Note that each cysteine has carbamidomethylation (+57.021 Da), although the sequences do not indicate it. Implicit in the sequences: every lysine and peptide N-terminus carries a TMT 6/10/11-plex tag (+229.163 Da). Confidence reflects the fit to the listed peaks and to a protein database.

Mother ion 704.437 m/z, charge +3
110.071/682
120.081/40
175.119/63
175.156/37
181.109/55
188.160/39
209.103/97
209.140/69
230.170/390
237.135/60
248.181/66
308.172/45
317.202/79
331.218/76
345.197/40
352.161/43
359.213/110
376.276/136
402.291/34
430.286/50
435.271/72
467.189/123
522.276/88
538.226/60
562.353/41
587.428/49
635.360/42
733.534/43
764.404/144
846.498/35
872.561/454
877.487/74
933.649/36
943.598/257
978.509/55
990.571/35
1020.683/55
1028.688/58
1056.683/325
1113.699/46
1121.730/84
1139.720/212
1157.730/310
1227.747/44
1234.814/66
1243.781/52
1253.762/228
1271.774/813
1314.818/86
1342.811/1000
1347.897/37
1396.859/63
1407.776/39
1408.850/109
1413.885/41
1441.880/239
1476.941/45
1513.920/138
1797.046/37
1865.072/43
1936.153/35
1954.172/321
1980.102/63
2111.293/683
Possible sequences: {"EYIEIITSSIKK": "90%"}
Formula: C89[13C]12H170N17[15N]3O27
Share of listed intensity explained: 24%
Cleavages seen: 10 of 11
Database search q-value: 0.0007
Protein match: Protein BRICK1 (BRK1, Q8WUW1)
Taxon: Homo sapiens
Precursor neutral mass: 2110.289 Da
Stretches of unproven order: S9-I10
Matched peaks:
230.170 intact tag
331.218 a1
359.213 b1
376.276 y1
522.276 b2
635.360 b3
733.534 y2
764.404 b4
877.487 b5
933.649 y4
990.571 b6
1020.683 y5
1121.730 y6
1234.814 y7
1347.897 y8
1476.941 y9
2111.293 p

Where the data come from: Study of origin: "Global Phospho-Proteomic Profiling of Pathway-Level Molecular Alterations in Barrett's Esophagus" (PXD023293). Taxonomy: Homo sapiens. The sample: material: esophageal biopsy; multiplexed: Barrett's esophagus, paired adjacent normal and non-Barrett's control biopsies. Digest: trypsin. Mass spectrometer: Q Exactive HF-X. Multiply charged fragments may be listed at their singly charged m/z, since the data were charge-deconvoluted.